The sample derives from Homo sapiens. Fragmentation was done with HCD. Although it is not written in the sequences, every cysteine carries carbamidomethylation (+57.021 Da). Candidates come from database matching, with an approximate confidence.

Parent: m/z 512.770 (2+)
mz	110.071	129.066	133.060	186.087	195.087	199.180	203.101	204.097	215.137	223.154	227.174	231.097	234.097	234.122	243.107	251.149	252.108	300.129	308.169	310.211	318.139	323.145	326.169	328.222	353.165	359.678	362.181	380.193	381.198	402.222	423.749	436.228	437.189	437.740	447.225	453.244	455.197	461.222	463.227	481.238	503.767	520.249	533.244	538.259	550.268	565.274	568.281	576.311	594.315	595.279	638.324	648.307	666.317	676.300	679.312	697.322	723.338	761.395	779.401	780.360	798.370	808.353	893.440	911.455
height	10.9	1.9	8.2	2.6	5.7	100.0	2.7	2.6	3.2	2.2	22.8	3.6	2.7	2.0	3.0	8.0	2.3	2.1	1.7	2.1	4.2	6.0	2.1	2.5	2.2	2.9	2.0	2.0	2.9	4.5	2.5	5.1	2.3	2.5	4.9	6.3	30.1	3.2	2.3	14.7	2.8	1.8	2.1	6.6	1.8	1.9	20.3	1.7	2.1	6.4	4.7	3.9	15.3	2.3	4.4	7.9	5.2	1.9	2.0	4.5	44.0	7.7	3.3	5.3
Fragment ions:
mz,ion
110.071,immonium H
129.066,GA internal
133.060,y2
186.087,y3-H2O
195.087,HG internal
199.180,a2
203.101,TE-CO internal
204.097,y3
215.137,LT internal
223.154,IH-CO internal
227.174,b2
231.097,TE internal
243.107,y4-H2O
251.149,IH internal
252.108,HGG internal
308.169,IHG internal
310.211,b3-H2O
318.139,y5
323.145,HGGA internal
328.222,b3
362.181,EIH-H2O internal
380.193,EIH internal
402.222,b8-H2O++
437.740,b9-H2O++
447.225,y10-H2O++
455.197,y6
481.238,TEIH internal
503.767,p-H2O++
568.281,y7
679.312,y8-H2O
697.322,y8
780.360,y9-H2O
798.370,y9
893.440,y10-H2O
911.455,y10
Possible identities:
1. LLTEIHGGAGG 0.99
Chemical formula: C44H73N13O15; Species: Homo sapiens